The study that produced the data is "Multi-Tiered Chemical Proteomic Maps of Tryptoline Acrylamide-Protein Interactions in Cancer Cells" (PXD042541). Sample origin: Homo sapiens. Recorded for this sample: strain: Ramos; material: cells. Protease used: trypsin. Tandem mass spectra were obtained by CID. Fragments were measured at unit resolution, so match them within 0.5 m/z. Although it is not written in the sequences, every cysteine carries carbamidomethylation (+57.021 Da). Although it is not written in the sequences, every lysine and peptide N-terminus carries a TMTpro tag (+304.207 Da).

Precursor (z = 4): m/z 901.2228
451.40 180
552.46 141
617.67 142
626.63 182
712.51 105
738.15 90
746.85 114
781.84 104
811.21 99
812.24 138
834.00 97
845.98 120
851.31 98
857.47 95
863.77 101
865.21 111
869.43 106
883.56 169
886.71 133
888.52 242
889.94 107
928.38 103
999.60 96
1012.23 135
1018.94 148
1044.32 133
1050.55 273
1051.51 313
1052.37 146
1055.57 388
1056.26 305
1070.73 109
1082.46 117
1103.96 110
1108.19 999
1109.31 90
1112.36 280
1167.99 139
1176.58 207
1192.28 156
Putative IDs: {"LLEETQLDMNEFDNLLQPIIDTCTK": "90%"}
Modifications: only the fixed ones
Molecular formula: C145[13C]14H259N33[15N]4O52S2
Calculated monoisotopic mass: 3600.8552 Da
Intensity explained: 27%
Backbone bonds with an ion: 8 of 24
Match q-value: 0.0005
Protein: Calcium homeostasis endoplasmic reticulum protein (CHERP, Q8IWX8)
Taxon: Homo sapiens
Observed mass: 3600.862 Da
Fragment annotation:
451.40 180 y1
552.46 141 y2
617.67 142 ?
626.63 182 y8++
712.51 105 y3
738.15 90 ?
746.85 114 ?
781.84 104 ?
811.21 99 ?
812.24 138 ?
834.00 97 ?
845.98 120 ?
851.31 98 ?
857.47 95 ?
863.77 101 ?
865.21 111 ?
869.43 106 ?
883.56 169 ?
886.71 133 ?
888.52 242 ?
889.94 107 ?
928.38 103 y5
999.60 96 ?
1012.23 135 ?
1018.94 148 ?
1044.32 133 ?
1050.55 273 ?
1051.51 313 ?
1052.37 146 ?
1055.57 388 b15++
1056.26 305 y15++
1070.73 109 ?
1082.46 117 ?
1103.96 110 ?
1108.19 999 ?
1109.31 90 ?
1112.36 280 b16++
1167.99 139 ?
1176.58 207 b17++
1192.28 156 ?